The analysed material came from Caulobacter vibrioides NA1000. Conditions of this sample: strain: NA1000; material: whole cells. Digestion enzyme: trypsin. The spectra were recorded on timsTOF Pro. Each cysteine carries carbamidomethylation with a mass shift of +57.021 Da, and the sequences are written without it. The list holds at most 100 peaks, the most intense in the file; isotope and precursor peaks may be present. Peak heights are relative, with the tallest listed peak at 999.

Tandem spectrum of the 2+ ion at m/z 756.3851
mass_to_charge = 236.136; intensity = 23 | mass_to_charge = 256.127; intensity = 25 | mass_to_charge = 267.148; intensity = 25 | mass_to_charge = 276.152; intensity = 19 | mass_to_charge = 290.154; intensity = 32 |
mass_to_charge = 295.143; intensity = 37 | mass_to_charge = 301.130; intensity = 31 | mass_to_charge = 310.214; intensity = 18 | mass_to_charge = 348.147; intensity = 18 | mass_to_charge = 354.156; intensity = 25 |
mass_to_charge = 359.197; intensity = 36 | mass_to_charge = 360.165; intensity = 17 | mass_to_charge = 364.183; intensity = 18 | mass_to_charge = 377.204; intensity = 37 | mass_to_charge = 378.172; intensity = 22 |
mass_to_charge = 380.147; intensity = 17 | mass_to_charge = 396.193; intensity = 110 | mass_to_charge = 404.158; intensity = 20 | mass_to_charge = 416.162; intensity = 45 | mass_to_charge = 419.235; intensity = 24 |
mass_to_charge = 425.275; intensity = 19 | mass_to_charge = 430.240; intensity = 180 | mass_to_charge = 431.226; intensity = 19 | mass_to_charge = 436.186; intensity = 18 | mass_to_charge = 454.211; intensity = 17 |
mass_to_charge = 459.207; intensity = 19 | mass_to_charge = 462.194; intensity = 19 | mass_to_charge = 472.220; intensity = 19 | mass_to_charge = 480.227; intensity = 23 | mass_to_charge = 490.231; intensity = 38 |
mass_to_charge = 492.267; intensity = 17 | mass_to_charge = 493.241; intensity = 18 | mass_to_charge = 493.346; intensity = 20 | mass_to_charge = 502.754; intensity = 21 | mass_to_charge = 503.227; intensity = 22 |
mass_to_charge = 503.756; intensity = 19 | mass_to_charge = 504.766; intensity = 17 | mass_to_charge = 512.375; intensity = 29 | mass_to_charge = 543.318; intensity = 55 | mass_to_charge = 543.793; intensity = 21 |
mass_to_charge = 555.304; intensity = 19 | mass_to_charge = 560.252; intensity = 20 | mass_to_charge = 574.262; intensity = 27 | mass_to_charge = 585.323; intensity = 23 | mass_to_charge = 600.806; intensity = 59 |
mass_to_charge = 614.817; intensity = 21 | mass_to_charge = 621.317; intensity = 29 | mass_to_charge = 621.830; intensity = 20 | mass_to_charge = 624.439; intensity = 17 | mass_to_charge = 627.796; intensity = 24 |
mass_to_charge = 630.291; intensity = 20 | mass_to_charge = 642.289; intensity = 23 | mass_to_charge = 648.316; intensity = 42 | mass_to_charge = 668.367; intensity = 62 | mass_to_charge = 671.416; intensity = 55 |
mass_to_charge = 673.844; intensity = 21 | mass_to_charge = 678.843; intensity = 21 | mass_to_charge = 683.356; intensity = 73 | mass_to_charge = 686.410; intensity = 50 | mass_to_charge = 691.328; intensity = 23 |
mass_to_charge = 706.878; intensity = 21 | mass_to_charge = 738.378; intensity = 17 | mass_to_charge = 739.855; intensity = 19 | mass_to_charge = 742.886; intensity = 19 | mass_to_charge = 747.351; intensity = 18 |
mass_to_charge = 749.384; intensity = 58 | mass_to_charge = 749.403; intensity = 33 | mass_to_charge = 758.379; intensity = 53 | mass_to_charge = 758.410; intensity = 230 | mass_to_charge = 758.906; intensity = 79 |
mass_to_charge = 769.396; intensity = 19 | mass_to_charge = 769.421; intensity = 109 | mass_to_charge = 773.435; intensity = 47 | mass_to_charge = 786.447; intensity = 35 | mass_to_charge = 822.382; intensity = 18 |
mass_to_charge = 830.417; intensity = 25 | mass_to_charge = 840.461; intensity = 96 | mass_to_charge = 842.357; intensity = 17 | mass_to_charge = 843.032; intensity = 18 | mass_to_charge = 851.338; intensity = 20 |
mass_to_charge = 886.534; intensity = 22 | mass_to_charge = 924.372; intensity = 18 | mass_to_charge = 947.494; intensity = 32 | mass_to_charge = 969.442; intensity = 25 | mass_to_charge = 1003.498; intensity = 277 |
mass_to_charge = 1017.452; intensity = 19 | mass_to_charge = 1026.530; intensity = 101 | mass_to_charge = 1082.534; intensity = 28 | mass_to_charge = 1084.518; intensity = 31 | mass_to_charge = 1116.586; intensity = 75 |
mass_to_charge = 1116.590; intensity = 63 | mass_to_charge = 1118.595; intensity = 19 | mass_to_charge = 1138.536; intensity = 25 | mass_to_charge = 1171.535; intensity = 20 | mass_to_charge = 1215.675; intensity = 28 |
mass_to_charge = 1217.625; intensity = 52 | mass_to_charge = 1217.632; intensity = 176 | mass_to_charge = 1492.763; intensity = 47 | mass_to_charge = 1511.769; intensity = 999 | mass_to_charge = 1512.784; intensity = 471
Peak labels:
430.24,y4
543.32,y5 +L
671.42,y6 +K
786.45,y7 +D
1003.50,y9 +GC
1116.59,y10 +L
1217.63,y11 +T
295.14,b2 +FF
396.19,b3 +T
969.44,b8
1082.53,b9 +L
769.42,y7-NH3
493.24,y9-H2O²⁺
600.81,y11-NH3²⁺
673.84,y12-H2O²⁺
267.15,a2
1511.77,parent
256.13,internal PSA
404.16,internal CDK
1512.78,parent isotope
Potential peptides:
1. FFTLGCDKLPSAR, probability 99%
Elemental formula: C68H106N18O19S
Theoretical neutral mass: 1510.7602 Da
Precursor mass error: -3.0 ppm
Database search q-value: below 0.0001
Protein: DNA topoisomerase 4 subunit A (parC, O54478)
Taxon: Caulobacter vibrioides
Neutral mass: 1510.756 Da
Order taken from the database: G5-C6, P10-R13